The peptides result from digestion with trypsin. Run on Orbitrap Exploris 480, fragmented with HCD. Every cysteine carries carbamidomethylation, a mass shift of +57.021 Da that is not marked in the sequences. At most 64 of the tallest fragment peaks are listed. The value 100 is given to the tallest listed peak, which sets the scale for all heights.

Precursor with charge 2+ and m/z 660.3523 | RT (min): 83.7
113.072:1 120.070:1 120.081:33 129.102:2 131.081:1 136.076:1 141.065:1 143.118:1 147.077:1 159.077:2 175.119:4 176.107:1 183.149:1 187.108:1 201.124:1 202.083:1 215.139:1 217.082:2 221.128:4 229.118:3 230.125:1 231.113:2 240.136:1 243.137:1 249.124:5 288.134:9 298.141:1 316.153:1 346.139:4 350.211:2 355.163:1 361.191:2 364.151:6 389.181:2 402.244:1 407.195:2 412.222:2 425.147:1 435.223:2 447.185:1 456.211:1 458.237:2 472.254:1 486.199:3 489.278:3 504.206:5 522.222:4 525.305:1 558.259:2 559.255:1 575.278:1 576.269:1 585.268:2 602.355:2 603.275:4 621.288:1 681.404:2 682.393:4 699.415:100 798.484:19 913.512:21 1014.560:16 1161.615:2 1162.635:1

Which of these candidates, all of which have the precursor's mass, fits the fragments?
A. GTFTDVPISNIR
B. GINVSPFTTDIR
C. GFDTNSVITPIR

GTFTDVPISNIR, listed as A. Matches among the b and y ions: 14 for A, 1 for B and 1 for C.

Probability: 0.99
Peak labels:
mz,ion
120.081,F immonium
131.081,a2
141.065,b2-18
159.077,b2
175.119,y1
201.124,int(IS)
202.083,int(SN)
217.082,int(TD)
221.128,int(TF-28)
231.113,int(TF-18)
249.124,int(TF)
288.134,b3-18
298.141,int(TDV-18)
316.153,int(TDV)
346.139,int(FTD-18)
350.211,y6(2+)
364.151,int(FTD)
389.181,b4-18
402.244,y3
407.195,b4
412.222,int(PISN)
472.254,y4-17
489.278,y4
504.206,b5-18
522.222,b5
525.305,int(PISNI)
602.355,y5
603.275,b6-18
621.288,b6
681.404,y6-18
682.393,y6-17
699.415,y6
798.484,y7
913.512,y8
1014.560,y9
1161.615,y10